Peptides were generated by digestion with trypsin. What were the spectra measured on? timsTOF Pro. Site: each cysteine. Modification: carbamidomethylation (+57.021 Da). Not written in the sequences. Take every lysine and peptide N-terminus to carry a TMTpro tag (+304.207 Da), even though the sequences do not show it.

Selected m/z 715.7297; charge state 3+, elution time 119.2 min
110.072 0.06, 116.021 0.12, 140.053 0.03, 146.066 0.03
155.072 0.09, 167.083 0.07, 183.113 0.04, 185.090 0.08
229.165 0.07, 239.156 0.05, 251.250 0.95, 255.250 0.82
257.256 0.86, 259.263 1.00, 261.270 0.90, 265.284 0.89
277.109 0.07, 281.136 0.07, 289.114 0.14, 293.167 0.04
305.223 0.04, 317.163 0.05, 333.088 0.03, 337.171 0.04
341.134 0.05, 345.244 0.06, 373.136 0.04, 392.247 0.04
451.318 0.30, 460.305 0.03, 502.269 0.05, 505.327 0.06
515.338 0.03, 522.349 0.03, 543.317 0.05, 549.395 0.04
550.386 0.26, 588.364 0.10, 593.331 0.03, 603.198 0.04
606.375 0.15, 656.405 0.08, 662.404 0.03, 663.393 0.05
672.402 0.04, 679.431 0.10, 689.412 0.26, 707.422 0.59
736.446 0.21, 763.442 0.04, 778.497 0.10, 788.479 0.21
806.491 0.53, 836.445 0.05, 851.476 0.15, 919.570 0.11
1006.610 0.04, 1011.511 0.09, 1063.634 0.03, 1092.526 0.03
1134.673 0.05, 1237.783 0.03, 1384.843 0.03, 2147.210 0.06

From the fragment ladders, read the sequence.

Precursor m/z = 715.7297, charge = 3+, neutral mass = 2144.167 Da.

Here is the y series, read from the C-terminus and starting from water plus a proton (19.018):
y1 451.318: +432.300 = K(+304.21)
y2 550.386: +99.068 = V
y3 679.431: +129.045 = E
y4 736.446: +57.015 = G
y5 851.476: +115.030 = D
y6 1011.511: +160.035 = C(+57.02)
Intact peptide (MH+) less the final y ion: 1133.66 = an open gap

Series: b; read from: N-terminus; start: a proton (1.007):
b1 392.247: +391.240 = S with the terminal +304.21
b2 505.327: +113.080 = L/I
b3 606.375: +101.048 = T
b4 707.422: +101.047 = T
b5 806.491: +99.069 = V
b6 919.570: +113.079 = L/I
b7 1006.610: +87.040 = S
b8 1063.634: +57.024 = G
b9 1134.673: +71.039 = A

The peptide that matches is SLTTVLSGACDGEVK, with a calculated mass of 2144.164 Da. These steps cannot tell L from I.

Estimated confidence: 0.99
Peaks accounted for:
392.25 → b1+
451.32 → y1+
505.33 → b2+
550.39 → y2+
588.36 → b3-H2O+
606.38 → b3+
662.40 → y3-NH3+
679.43 → y3+
689.41 → b4-H2O+
707.42 → b4+
736.45 → y4+
778.50 → a5+
788.48 → b5-H2O+
806.49 → b5+
851.48 → y5+
919.57 → b6+
1006.61 → b7+
1011.51 → y6+
1063.63 → b8+
1134.67 → b9+